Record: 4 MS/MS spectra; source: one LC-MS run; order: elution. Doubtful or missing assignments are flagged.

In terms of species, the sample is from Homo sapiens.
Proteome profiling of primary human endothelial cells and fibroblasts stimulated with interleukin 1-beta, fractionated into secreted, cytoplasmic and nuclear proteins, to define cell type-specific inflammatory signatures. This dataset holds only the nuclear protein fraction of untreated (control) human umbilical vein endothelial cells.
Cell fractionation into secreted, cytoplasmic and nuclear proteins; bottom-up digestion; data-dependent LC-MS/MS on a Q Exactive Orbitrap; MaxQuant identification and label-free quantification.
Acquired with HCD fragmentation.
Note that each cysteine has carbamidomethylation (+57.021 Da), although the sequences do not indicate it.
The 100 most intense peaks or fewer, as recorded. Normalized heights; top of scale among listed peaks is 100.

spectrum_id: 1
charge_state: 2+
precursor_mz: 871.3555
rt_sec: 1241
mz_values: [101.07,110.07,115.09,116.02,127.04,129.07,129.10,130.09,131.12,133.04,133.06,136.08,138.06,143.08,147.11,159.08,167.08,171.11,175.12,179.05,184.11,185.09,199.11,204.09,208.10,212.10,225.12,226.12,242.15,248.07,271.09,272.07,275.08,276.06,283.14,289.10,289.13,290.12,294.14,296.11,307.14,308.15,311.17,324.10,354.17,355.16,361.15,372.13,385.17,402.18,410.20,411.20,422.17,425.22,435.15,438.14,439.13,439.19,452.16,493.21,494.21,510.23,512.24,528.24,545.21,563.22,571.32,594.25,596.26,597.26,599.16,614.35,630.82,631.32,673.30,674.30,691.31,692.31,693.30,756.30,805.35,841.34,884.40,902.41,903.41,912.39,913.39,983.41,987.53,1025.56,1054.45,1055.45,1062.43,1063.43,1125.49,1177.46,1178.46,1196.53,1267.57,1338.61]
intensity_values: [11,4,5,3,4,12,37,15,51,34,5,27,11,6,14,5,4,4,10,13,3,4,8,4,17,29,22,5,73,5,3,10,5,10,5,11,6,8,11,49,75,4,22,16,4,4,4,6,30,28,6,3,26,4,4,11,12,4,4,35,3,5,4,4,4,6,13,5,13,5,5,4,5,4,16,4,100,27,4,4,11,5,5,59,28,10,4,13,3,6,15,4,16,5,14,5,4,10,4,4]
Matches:
1. LQCYN(deam)CPNPTADCK	confident, 99%
Modified residues: deamidation on N5
Error: +3.4 ppm
Measured neutral mass: 1740.696 Da
Order not shown by the fragments: L1-Q2
Assignments: 101.07 is Imm-Q, 129.10 is y1-H2O, 130.09 is y1-NH3, 133.04 is Imm-C(cam), 136.08 is Imm-Y, 147.11 is y1, 171.11 is internal-PT-CO, 184.11 is internal-PN-CO, 199.11 is internal-PT, 212.10 is internal-PN, 225.12 is b2-NH3, 242.15 is b2, 248.07 is internal-N(deam)C-CO, 276.06 is internal-N(deam)C, 289.10 is internal-QC, 289.13 is y2-H2O, 290.12 is y2-NH3, 296.11 is internal-CY-CO, 307.14 is y2, 308.15 is y2 M+1, 324.10 is internal-CY, 372.13 is internal-CPN, 385.17 is internal-PTAD, 402.18 is b3, 410.20 is internal-PNPT, 422.17 is y3, 439.13 is internal-CYN(deam), 452.16 is internal-QCY, 493.21 is y4, 494.21 is y4 M+1, 594.25 is y5, 596.26 is internal-PNPTAD, 599.16 is internal-CYN(deam)C, 673.30 is y6-H2O, 674.30 is y6-H2O M+1, 691.31 is y6, 692.31 is y6 M+1, 805.35 is y7, 884.40 is y8-H2O, 902.41 is y8, 903.41 is y8 M+1, 1062.43 is y9, 1063.43 is y9 M+1, 1177.46 is y10, 1178.46 is y10 M+1

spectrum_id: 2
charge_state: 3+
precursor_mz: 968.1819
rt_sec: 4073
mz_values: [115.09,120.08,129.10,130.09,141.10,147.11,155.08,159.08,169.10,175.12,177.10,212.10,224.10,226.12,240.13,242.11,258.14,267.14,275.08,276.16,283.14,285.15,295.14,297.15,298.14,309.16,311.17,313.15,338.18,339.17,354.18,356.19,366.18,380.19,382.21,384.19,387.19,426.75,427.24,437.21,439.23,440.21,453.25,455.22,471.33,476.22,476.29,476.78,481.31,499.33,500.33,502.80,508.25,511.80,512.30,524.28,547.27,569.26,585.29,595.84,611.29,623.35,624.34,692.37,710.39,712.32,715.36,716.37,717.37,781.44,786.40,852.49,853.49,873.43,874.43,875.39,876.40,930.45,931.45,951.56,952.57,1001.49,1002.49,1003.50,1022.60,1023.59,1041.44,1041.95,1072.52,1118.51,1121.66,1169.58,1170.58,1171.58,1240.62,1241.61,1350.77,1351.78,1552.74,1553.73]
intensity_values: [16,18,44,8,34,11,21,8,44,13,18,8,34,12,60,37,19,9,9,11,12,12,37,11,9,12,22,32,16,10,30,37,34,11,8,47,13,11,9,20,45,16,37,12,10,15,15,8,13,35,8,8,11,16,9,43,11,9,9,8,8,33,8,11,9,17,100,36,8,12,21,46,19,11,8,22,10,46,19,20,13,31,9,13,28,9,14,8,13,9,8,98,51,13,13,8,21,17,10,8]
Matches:
1. KLASVPAGGAVAVSAAPGSAAPAAGSAPAAAEEK	confident, 99%
Modified residues: none
Error: +1.5 ppm
Measured neutral mass: 2901.524 Da
Order not shown by the fragments: K1-V5, P6-G9, S14-A16, P17-A20, P28-A29, A30-E32
Assignments: 129.10 is y1-H2O, 130.09 is y1-NH3, 147.11 is y1, 224.10 is internal-PGS-H2O, 226.12 is internal-PAG, 240.13 is internal-AAP, 242.11 is internal-PGS, 258.14 is y2-H2O, 276.16 is y2, 283.14 is internal-PAGG, 285.15 is internal-GGAV, 297.15 is internal-AAPG, 311.17 is internal-AAPA, 313.15 is internal-APGS, 354.18 is internal-PAGGA, 384.19 is internal-PGSAA, 387.19 is y3-H2O, 426.75 is b10²⁺, 437.21 is y9²⁺, 440.21 is internal-PAAAE, 453.25 is internal-PAGGAV, 471.33 is a5, 481.31 is b5-H2O, 499.33 is b5, 500.33 is b5 M+1, 502.80 is b12-H2O²⁺, 511.80 is b12²⁺, 512.30 is b12²⁺ M+1, 547.27 is y5, 569.26 is internal-PAAAEE, 585.29 is y13²⁺, 595.84 is b14-H2O²⁺, 715.36 is y7, 716.37 is y7 M+1, 717.37 is y7 M+2, 781.44 is b9, 786.40 is y8, 852.49 is b10, 853.49 is b10 M+1, 873.43 is y9, 874.43 is y9 M+1, 930.45 is y10, 931.45 is y10 M+1, 951.56 is b11, 952.57 is b11 M+1, 1001.49 is y11, 1002.49 is y11 M+1, 1022.60 is b12, 1023.59 is b12 M+1, 1072.52 is y12, 1121.66 is b13, 1169.58 is y13, 1170.58 is y13 M+1, 1171.58 is y13 M+2, 1240.62 is y14, 1350.77 is b16, 1351.78 is b16 M+1, 1552.74 is y18

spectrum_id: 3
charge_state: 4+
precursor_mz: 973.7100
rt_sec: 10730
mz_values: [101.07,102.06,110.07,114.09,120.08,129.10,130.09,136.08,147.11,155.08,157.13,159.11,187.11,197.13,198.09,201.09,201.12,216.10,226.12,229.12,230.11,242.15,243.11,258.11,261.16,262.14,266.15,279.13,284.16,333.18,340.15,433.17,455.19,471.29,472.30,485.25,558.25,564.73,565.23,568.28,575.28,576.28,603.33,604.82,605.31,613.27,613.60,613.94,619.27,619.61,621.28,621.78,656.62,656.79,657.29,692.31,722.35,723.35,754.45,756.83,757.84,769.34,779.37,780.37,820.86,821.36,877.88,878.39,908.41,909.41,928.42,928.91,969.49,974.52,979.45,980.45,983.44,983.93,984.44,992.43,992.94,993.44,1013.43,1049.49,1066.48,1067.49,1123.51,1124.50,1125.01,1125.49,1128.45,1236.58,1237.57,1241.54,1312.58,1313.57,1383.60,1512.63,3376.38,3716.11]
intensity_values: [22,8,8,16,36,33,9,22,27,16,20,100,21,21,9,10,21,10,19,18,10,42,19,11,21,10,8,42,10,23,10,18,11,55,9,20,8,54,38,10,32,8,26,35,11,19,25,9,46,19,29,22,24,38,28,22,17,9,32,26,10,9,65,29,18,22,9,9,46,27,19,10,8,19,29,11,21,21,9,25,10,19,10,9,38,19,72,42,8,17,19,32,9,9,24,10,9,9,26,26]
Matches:
1. SVPGYDASGHVEDLAAEQN(deam)TQITSIAIGSAEGFNQADK	doubtful, 35%
2. SVPGYDASGHVEDLAAEQ(deam)NTQITSIAIGSAEGFNQADK	doubtful, 20%
3. SVPGYDASGHVEDLAAEQNTQ(deam)ITSIAIGSAEGFNQADK	doubtful, 20%
4. SVPGYDASGHVEDLAAEQNTQITSIAIGSAEGFNQADK as its M+1 isotope	doubtful, 5%
Measured neutral mass: 3890.811 Da
Assignments for the first candidate: 101.07 is Imm-Q, 102.06 is Imm-E, 110.07 is Imm-H, 120.08 is Imm-F, 129.10 is y1-H2O, 130.09 is y1-NH3, 136.08 is Imm-Y, 147.11 is y1, 159.11 is a2, 187.11 is b2, 198.09 is internal-ASG-H2O, 216.10 is internal-ASG, 242.15 is internal-AIG, 258.11 is internal-AEG, 262.14 is y2, 266.15 is b3-H2O, 279.13 is y5-H2O²⁺, 284.16 is b3, 333.18 is y3, 433.17 is internal-PGYD, 558.25 is y5-NH3, 575.28 is y5, 576.28 is y5 M+1, 619.27 is b6, 722.35 is y6, 723.35 is y6 M+1, 779.37 is y7, 780.37 is y7 M+1, 908.41 is y8, 909.41 is y8 M+1, 979.45 is y9, 980.45 is y9 M+1, 1013.43 is b20-NH3²⁺, 1066.48 is y10, 1067.49 is y10 M+1, 1123.51 is y11, 1236.58 is y12

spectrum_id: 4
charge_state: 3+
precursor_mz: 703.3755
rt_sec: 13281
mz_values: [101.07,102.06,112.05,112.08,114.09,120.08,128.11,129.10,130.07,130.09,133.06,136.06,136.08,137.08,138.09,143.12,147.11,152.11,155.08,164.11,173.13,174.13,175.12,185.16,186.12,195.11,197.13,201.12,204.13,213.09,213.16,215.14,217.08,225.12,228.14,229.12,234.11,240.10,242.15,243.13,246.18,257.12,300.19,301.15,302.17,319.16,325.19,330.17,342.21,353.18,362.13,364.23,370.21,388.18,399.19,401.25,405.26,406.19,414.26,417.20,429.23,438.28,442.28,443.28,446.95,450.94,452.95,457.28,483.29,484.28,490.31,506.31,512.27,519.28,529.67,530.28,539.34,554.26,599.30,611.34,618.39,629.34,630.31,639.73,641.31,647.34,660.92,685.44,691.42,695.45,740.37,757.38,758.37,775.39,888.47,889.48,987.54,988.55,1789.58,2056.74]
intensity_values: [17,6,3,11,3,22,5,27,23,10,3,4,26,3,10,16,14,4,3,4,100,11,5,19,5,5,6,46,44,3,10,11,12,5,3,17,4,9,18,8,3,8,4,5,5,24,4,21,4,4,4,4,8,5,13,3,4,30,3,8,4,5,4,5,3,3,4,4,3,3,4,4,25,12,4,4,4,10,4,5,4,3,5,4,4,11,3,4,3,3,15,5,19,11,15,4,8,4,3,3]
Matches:
1. TVTDLVEYSIVIQQLSN(deam)GK	confident, 99%
Modified residues: deamidation on N17
Error: -0.1 ppm
Measured neutral mass: 2107.105 Da
Order not shown by the fragments: T1-V2, E7-I10
Assignments: 101.07 is Imm-Q, 102.06 is Imm-E, 129.10 is y1-H2O, 130.09 is y1-NH3, 136.08 is Imm-Y, 137.08 is Imm-Y M+1, 147.11 is y1, 173.13 is a2, 174.13 is a2 M+1, 185.16 is internal-LV-CO, 186.12 is y2-H2O, 201.12 is b2, 204.13 is y2, 213.16 is internal-LV, 217.08 is internal-TD, 229.12 is internal-DL, 242.15 is internal-IQ, 257.12 is internal-QQ, 300.19 is internal-SIV, 301.15 is y3-H2O, 302.17 is b3, 319.16 is y3, 330.17 is internal-TDL, 370.21 is internal-IQQ, 388.18 is y4-H2O, 399.19 is b4-H2O, 406.19 is y4, 417.20 is b4, 429.23 is internal-VTDL, 483.29 is internal-IQQL, 512.27 is b5-H2O, 519.28 is y5, 530.28 is b5, 611.34 is b6-H2O, 629.34 is b6, 630.31 is y6-NH3, 647.34 is y6, 740.37 is b7-H2O, 757.38 is y7-H2O, 758.37 is y7-NH3, 775.39 is y7, 888.47 is y8, 889.48 is y8 M+1, 987.54 is y9, 988.55 is y9 M+1